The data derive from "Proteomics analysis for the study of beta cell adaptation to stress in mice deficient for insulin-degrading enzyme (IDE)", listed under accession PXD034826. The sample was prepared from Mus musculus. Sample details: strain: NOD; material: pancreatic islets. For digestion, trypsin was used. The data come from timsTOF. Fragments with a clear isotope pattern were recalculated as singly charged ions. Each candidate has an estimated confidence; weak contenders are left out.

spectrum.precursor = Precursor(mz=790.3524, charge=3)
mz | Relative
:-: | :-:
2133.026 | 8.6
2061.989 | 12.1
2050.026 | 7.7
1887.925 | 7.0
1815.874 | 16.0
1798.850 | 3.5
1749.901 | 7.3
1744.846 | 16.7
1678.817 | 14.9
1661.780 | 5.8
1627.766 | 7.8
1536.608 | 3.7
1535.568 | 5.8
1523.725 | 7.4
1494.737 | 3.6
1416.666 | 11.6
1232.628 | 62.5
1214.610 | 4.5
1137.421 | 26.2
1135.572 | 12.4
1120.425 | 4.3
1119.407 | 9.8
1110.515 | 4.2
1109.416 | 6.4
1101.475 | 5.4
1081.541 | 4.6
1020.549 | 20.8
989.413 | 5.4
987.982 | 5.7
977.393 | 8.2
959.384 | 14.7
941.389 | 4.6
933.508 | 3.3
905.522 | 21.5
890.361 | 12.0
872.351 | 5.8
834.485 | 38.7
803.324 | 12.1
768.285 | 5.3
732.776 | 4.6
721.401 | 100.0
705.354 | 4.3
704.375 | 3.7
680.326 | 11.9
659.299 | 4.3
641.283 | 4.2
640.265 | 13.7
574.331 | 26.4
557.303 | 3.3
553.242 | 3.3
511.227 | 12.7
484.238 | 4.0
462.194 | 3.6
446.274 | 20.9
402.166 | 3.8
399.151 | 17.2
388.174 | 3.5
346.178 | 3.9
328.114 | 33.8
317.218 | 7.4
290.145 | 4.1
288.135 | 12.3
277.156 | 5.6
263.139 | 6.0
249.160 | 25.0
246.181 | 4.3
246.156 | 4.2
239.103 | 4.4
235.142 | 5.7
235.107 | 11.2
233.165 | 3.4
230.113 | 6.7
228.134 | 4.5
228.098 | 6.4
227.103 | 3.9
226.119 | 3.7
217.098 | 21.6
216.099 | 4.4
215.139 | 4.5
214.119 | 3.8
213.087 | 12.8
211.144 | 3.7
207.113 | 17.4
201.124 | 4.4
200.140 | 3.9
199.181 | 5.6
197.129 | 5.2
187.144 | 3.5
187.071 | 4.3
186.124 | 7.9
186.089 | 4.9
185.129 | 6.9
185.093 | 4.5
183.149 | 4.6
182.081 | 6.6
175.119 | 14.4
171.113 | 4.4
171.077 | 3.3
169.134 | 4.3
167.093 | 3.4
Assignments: 175.12 = y1; 246.16 = y2; 446.27 = y4; 574.33 = y5; 721.40 = y6; 834.49 = y7; 905.52 = y8; 1020.55 = y9; 1135.57 = y10; 1232.63 = y11; 511.23 = b5; 640.27 = b6; 803.32 = b7; 402.17 = b7^2; 890.36 = b8; 977.39 = b9; 1137.42 = b10; 732.78 = b13^2; 1535.57 = b14; 768.29 = b14^2; 557.30 = y5-NH3; 704.38 = y6-NH3; 1214.61 = y11-H2O; 228.10 = b3-H2O; 872.35 = b8-H2O; 959.38 = b9-H2O; 1119.41 = b10-H2O; 185.09 = int. PD-CO; 185.13 = int. AI; 187.07 = int. DA; 201.12 = int. SL; 213.09 = int. PD; 216.10 = int. QS; 230.11 = int. GTA; 328.11 = int. PDD; 399.15 = int. PDDA; 659.30 = int. PDDAIF
Best hit: SGTAH[+57.0215]EYSSC[+57.0215]PDDAIFQSLAR
ID confidence: moderate
Other candidates: none close
Neutral mass: 2368.035 Da